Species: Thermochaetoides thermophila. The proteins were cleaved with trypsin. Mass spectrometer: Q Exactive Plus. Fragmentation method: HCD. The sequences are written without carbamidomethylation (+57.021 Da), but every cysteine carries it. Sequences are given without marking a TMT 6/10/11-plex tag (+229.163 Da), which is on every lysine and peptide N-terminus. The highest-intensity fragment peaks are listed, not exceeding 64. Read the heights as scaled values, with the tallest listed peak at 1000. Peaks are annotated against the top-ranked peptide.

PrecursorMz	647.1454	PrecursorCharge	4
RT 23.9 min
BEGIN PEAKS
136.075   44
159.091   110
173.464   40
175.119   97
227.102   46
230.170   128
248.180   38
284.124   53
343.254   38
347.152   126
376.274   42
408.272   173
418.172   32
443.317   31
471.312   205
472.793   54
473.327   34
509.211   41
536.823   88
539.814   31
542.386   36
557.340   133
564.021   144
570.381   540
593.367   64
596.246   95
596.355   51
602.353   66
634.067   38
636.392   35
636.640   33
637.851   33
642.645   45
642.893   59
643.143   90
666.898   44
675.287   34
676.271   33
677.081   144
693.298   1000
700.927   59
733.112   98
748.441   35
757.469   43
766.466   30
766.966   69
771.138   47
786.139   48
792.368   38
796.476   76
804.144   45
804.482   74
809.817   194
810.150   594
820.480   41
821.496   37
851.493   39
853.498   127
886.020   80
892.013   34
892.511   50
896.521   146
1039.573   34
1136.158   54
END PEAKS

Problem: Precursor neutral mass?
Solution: Neutral mass: 2584.552 Da; formula: (m/z − 1.00728) × 4.

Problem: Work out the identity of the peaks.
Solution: y1 +R 175.119; y5 557.340; y8 +PIE 896.521; y10(2+) +FK 700.927; y11(2+) +I 757.469; y12(2+) +Q 821.496; y13(2+) +E 886.020; y15(3+) +KD 748.441; b1 +I 343.254; b3(2+) +KD 408.272; b4(2+) +E 472.793; b5(2+) +Q 536.823; b6(2+) +I 593.367; b7(2+) +F 666.898; b8(3+) +K 564.021; b10(3+) +PI 634.067; b11(3+) +E 677.081; b13(3+) +PA 733.112; b15(3+) +LT 804.482; p-18(4+) 642.645; p-17(4+) 642.893; cleaved tag 230.170; p-17(4+) isotope 643.143

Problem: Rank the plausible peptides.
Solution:
1. IKDEQIFKPIEPALTR 99%